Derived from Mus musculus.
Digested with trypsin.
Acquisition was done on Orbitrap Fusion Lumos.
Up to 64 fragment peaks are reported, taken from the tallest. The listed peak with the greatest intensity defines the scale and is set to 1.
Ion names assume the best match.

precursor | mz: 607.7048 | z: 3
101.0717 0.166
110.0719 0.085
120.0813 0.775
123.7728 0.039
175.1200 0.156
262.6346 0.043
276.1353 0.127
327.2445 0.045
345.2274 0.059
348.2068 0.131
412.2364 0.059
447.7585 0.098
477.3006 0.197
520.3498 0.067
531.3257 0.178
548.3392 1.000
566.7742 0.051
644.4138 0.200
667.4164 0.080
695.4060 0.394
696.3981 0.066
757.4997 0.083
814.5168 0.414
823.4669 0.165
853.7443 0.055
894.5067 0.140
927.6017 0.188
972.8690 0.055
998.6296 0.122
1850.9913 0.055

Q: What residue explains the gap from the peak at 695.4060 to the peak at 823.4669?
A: With a residue mass of 128.0586, glutamine (Q) matches the gap of 128.0609.

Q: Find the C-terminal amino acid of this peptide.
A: Arginine, R.

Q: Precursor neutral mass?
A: Taking the proton mass 1.00728 off the m/z and then multiplying by 3 gives 1820.093 Da.

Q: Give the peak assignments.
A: 175.1200 is y1, 345.2274 is y3, 531.3257 is y5, 644.4138 is y6, 757.4997 is y7, 814.5168 is y8, 927.6017 is y9, 998.6296 is y10, 477.3006 is b2, 548.3392 is b3, 695.4060 is b4, 823.4669 is b5, 894.5067 is b6, 520.3498 is a3, 667.4164 is a4, 276.1353 is internal-FQ, 101.0717 is Q immonium, 120.0813 is F immonium

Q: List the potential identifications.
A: (+304.21)-TAAFQALGLLSVAVR
Confidence: 99%
Not ruled out: none found

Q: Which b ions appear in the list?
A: b2, b3, b4, b5 and b6.